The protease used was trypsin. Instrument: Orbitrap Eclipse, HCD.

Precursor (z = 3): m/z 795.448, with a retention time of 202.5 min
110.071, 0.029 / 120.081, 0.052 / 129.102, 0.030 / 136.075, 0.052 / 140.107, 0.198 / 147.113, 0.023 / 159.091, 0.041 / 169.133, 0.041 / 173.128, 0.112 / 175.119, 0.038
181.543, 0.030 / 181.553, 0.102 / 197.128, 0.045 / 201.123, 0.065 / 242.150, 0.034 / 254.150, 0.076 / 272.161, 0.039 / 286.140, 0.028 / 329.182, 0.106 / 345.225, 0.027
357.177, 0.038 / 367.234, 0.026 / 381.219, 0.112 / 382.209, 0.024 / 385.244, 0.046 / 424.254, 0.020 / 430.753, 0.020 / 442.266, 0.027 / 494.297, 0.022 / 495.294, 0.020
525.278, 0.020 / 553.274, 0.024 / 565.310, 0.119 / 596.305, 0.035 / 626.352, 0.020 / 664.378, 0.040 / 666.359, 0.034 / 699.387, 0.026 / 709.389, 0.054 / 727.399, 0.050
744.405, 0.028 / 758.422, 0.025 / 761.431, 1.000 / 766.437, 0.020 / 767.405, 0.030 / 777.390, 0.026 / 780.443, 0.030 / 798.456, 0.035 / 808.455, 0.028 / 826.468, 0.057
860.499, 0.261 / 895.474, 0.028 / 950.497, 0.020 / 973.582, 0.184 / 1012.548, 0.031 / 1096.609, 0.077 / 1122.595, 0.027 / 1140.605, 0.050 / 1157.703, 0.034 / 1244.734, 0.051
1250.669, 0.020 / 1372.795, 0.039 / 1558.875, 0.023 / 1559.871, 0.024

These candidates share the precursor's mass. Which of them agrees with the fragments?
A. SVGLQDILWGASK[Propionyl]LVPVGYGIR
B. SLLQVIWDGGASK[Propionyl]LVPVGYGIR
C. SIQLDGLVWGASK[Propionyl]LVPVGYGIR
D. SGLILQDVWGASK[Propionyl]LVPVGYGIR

Answer: C

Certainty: 0.90
Identified fragments:
- y1, 175.119
- y3, 345.225
- y5, 565.310
- y6, 664.378
- y7, 761.431
- y7²⁺, 381.219
- y8, 860.499
- y8²⁺, 430.753
- y9, 973.582
- y10, 1157.703
- y11, 1244.734
- y13, 1372.795
- y14, 1558.875
- y21³⁺, 766.437
- b2, 201.123
- b3, 329.182
- b4, 442.266
- b7, 727.399
- b8, 826.468
- b9, 1012.548
- b11, 1140.605
- y7-NH3, 744.405
- b4-H2O, 424.254
- b6-H2O, 596.305
- b7-H2O, 709.389
- b8-H2O, 808.455
- b11-H2O, 1122.595
- b21-H2O²⁺, 1096.609
- a2, 173.128
- int(VP-CO), 169.133
- int(VP), 197.128
- int(IQ), 242.150
- int(PVG), 254.150
- int(SK[Propionyl]), 272.161
- int(LDG), 286.140
- int(QLD), 357.177
- int(SK[Propionyl]L-H2O), 367.234
- int(SK[Propionyl]L), 385.244
- immonium Y, 136.075
- immonium W, 159.091
- y14 13C, 1559.871